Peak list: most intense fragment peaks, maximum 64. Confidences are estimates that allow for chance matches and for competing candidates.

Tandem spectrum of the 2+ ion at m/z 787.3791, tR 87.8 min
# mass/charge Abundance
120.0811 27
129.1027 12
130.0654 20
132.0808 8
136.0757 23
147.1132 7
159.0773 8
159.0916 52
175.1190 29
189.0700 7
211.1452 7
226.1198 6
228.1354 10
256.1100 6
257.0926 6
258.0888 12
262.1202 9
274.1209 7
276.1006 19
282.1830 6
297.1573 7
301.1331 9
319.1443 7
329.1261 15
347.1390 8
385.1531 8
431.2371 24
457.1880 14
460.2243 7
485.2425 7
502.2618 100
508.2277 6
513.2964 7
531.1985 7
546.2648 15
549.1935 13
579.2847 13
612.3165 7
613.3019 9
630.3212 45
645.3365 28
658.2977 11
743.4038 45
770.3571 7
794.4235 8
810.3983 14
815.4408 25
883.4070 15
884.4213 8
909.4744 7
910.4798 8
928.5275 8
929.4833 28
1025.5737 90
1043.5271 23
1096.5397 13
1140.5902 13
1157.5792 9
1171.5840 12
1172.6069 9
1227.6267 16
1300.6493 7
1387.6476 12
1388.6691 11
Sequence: MGSASDPLAVVDNAAR
Probability: 90%
Elemental formula: C64H108N20O24S; Theoretical neutral mass: 1572.7566 Da; Precursor error: -8.2 ppm; Share of listed intensity explained: 33%; Cleavages seen: 11 of 15; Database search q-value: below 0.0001; Neutral mass: 1572.744 Da; Residues whose order the peaks leave open: M1-G2, A9-V10, N13-A15
Fragment assignments: 175.1190 = y1 | 189.0700 = b2 | 258.0888 = b3-18 | 276.1006 = b3 | 282.1830 = PLA internal | 319.1443 = a4 | 329.1261 = b4-18 | 347.1390 = b4 | 431.2371 = y4 | 513.2964 = y10(2+) | 546.2648 = y5 | 549.1935 = b6 | 645.3365 = y6 | 815.4408 = y8 | 928.5275 = y9 | 1025.5737 = y10 | 1140.5902 = y11 | 1227.6267 = y12

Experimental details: The sample analysed here came from Nematostella vectensis. Protease: trypsin. Mass spectrometer: Q Exactive. Fragmentation method: HCD.